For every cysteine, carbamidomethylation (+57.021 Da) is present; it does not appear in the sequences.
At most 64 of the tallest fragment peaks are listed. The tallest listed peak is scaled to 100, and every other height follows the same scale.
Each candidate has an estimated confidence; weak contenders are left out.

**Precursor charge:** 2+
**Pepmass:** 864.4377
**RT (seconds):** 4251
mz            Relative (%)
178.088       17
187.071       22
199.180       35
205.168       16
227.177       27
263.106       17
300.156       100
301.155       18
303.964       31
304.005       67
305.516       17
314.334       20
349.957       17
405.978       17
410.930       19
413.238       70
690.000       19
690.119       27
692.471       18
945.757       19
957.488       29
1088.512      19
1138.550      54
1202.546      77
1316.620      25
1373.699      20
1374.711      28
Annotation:
ion	m/z
y9	1088.512
y11 +GG	1202.546
b2 +GE	187.071
b3 +I	300.156
b4 +L	413.238
y11-CH4SO	1138.550
Suggested sequence: GEILIGGPNVTM[Oxidation]GYYK
Posterior probability: 0.90
Mods: oxidation on M12 | Formula: C78H122N18O24S | Precursor mass error: +0.5 ppm | Bonds covered: 5 of 15 | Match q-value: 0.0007 | Source protein: Long-chain-fatty-acid--CoA ligase 3b isoform X1 (acsl3b, A0AC58GXG5) | Residues: 517-532 | Precursor neutral mass: 1726.861 Da

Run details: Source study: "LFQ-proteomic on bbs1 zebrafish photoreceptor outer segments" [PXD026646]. Organism: Danio rerio. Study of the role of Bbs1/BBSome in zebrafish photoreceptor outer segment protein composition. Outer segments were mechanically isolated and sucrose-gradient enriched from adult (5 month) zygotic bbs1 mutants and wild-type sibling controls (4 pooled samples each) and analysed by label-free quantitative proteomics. enzyme=trypsin. The peptide ions were fragmented by HCD; the mass spectrometer was Q Exactive HF.